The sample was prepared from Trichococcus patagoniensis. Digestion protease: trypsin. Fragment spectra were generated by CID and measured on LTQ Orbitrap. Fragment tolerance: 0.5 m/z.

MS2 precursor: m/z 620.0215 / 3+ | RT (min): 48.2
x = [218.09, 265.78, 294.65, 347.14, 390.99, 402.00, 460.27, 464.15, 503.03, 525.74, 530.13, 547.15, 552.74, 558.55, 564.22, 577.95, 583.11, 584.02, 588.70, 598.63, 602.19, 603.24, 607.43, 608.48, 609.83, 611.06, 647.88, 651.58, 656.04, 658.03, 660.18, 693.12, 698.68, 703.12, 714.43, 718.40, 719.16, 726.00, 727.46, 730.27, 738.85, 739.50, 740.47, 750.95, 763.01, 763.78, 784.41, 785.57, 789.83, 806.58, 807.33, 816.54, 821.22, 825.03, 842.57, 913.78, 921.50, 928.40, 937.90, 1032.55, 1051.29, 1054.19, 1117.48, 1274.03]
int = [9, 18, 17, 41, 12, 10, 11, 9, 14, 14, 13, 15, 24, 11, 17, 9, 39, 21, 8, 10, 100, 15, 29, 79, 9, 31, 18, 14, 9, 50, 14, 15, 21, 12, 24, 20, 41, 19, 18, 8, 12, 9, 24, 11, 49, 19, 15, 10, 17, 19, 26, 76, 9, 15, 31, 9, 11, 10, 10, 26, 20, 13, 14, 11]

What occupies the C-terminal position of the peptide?
R, arginine.

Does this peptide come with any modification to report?
No reportable modification.

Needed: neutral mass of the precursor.
1857.043 Da, calculated as (m/z − 1.00728) × 3.

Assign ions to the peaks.
816.54: y14^2, 347.14: y5^2, 583.11: b11^2, 842.57: b15^2, 807.33: y6, 265.78: y4^2, 693.12: y5, 530.13: y4, 402.00: y3, 656.04: b12-H2O^2

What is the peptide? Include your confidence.
IILPDATTLLNYQLNR
Match confidence: confident, 99%

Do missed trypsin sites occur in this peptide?
No missed sites.